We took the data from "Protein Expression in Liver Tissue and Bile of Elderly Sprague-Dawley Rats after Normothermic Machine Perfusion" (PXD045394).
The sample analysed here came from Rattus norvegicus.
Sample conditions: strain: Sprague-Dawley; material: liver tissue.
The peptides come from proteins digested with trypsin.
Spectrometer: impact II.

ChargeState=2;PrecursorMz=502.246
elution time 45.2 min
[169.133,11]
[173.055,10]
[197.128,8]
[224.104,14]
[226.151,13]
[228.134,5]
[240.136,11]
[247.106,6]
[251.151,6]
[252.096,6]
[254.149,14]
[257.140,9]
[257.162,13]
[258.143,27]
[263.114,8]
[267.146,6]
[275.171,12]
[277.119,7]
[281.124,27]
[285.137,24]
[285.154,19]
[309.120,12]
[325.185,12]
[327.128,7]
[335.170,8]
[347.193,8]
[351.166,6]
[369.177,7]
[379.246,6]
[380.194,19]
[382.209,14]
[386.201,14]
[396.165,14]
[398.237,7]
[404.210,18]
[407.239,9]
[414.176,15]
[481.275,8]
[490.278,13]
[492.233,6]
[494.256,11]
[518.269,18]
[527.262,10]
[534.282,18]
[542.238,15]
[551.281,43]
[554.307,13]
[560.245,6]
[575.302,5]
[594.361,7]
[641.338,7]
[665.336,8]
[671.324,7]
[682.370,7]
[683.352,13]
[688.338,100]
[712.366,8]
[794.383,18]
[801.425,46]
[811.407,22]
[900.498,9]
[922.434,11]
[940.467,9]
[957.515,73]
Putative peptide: QYAFFAEK, 0.80
Measured neutral mass: 1002.477 Da
Peak labels:
ion	m/z
y3	347.19
y4	494.26
y5	641.34
y6	712.37
y2-H2O	258.14
b4-H2O	492.23
a3	335.17